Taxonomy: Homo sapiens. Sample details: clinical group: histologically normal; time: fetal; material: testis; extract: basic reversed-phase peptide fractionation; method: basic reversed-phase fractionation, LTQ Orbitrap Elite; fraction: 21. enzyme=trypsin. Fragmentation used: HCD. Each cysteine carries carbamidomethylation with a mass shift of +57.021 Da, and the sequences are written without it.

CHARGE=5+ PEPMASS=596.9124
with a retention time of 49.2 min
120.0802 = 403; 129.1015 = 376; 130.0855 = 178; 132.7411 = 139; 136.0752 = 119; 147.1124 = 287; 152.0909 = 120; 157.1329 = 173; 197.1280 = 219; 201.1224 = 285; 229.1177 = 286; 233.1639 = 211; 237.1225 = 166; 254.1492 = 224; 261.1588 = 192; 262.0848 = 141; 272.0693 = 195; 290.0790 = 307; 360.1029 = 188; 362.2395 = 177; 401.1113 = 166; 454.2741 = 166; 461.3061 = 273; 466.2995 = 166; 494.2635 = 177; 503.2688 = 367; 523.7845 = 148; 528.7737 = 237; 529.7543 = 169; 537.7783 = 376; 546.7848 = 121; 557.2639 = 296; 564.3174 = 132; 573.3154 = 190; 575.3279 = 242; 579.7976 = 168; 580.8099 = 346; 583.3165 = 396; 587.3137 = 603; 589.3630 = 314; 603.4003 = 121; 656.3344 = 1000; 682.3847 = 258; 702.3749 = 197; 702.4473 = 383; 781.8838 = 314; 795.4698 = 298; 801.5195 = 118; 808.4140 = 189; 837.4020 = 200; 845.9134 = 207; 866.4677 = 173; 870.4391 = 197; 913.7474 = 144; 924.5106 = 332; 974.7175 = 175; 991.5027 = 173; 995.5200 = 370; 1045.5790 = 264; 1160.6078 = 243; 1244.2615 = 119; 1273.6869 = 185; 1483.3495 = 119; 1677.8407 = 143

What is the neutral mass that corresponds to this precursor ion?
M = (m/z − 1.00728) × 5 = 2979.526 Da.

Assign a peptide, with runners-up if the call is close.
EVVKHPSVESVVQCEIDEDVIQVSKK
Conf.: 99%

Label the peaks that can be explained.
587.3137 (b11-18(2+)) | 702.4473 (y6) | 129.1015 (y1-18) | 537.7783 (b10-18(2+)) | 503.2688 (b9(2+)) | 580.8099 (y10(2+)) | 589.3630 (y5) | 781.8838 (y13(2+)) | 290.0790 (internal CE) | 147.1124 (y1) | 229.1177 (b2) | 201.1224 (a2) | 461.3061 (y4) | 1045.5790 (y9) | 1160.6078 (y10) | 575.3279 (b5-18) | 197.1280 (y5(3+)) | 845.9134 (y14(2+)) | 837.4020 (y14-17(2+)) | 272.0693 (internal CE-18) | 360.1029 (internal DED) | 1273.6869 (y11) | 130.0855 (y1-17) | 494.2635 (b9-18(2+)) | 362.2395 (y3) | 262.0848 (internal CE-28) | 546.7848 (b10(2+)) | 801.5195 (y7)

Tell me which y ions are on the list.
y1, y3, y4, y5, y6, y7, y9, y10, y11, y13 and y14.